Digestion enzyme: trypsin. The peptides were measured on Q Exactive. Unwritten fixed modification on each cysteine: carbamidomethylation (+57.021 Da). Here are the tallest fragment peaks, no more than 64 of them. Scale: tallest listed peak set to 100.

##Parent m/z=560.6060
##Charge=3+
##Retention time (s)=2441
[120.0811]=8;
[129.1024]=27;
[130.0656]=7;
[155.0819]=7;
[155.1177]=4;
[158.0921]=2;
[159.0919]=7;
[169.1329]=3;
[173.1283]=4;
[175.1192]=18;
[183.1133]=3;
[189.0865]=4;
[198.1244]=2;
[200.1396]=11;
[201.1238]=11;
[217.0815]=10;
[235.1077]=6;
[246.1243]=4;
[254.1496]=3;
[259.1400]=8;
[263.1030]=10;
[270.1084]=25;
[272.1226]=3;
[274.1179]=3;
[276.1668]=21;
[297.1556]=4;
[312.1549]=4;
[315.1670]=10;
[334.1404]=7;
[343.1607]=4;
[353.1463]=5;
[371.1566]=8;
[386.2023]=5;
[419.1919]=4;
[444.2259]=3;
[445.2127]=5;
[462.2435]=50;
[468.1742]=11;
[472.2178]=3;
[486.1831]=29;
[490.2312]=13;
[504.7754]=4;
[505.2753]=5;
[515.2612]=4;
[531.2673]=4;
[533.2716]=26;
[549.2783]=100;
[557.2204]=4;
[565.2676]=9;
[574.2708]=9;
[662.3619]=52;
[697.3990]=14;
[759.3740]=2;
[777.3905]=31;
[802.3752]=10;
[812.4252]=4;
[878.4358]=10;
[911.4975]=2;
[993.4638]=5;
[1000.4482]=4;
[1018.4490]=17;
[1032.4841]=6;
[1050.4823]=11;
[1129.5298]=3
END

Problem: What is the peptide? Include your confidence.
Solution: AKDFAPGDTDLSWTR
Confidence: 0.98

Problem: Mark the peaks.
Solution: 175.1192 -> y1 +R, 276.1668 -> y2 +T, 549.2783 -> y4 +SW, 662.3619 -> y5 +L, 777.3905 -> y6 +D, 878.4358 -> y7 +T, 993.4638 -> y8 +D, 1050.4823 -> y9 +G, 574.2708 -> y10²⁺ +P, 200.1396 -> b2 +AK, 315.1670 -> b3 +D, 533.2716 -> b5 +FA, 802.3752 -> b8 +PGD, 1018.4490 -> b10 +TD, 158.0921 -> y1-NH3, 259.1400 -> y2-NH3, 531.2673 -> y4-H2O, 759.3740 -> y6-H2O, 1032.4841 -> y9-H2O, 1129.5298 -> y10-H2O, 565.2676 -> y10-H2O²⁺, 183.1133 -> b2-NH3, 297.1556 -> b3-H2O, 444.2259 -> b4-H2O, 445.2127 -> b4-NH3, 515.2612 -> b5-H2O, 505.2753 -> a5, 155.0819 -> int(PG), 173.1283 -> int(LS-CO), 189.0865 -> int(DT-CO), 201.1238 -> int(LS), 217.0815 -> int(DT), 235.1077 -> int(DF-CO), 246.1243 -> int(SW-CO), 263.1030 -> int(DF), 270.1084 -> int(PGD), 274.1179 -> int(SW), 334.1404 -> int(DFA), 371.1566 -> int(PGDT), 486.1831 -> int(PGDTD), 120.0811 -> F immonium, 159.0919 -> W immonium

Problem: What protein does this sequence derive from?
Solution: OxPP cycle protein opcA (FRAAL4577, Q0RH16), residues 160 to 174.

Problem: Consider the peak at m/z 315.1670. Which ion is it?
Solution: The peak at m/z 315.1670 is assigned to b3, which represents the first 3 residues (AKD), charge 1+.